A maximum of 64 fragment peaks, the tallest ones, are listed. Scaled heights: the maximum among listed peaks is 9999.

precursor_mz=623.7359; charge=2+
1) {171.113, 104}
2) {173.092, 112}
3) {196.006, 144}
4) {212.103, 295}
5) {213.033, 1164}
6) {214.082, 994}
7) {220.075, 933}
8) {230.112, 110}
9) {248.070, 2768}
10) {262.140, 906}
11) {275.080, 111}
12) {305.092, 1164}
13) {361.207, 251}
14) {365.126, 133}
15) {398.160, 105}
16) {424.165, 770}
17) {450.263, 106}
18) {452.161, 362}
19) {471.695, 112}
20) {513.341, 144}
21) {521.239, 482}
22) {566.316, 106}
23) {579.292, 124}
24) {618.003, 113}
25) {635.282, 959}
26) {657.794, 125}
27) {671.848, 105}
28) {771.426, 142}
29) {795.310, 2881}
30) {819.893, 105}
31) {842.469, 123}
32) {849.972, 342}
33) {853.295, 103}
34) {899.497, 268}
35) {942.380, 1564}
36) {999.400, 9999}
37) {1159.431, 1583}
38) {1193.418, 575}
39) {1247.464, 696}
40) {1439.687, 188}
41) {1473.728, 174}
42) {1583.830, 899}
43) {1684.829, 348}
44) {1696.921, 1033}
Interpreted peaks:
262.140,y2
361.207,y3
521.239,y4
635.282,y5
795.310,y6
398.160,y6++
942.380,y7
471.695,y7++
999.400,y8
1159.431,y9
248.070,b2
305.092,b3
452.161,b4
220.075,a2
424.165,a4
275.080,int. C(cam)N
365.126,int. C(cam)GF
Assignment: SC(cam)GFC(cam)NC(cam)VDK, probability 99%
Mods: carbamidomethylation on C2, carbamidomethylation on C5 and carbamidomethylation on C7
Formula: C48H75N15O18S3
Calculated mass: 1245.4577 Da
Bond coverage: 8 of 9
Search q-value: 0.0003
Protein: ShKT domain-containing protein (NEMVEDRAFT_v1g238243, A7RH73)
Residues: 60-69
Residues whose order the peaks leave open: D9-K10

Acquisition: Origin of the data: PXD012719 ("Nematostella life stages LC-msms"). Source species: Nematostella vectensis. Proteins were cut into peptides with trypsin. Note that the instrument was Q Exactive. Note that fragments of known charge are reported as if singly charged.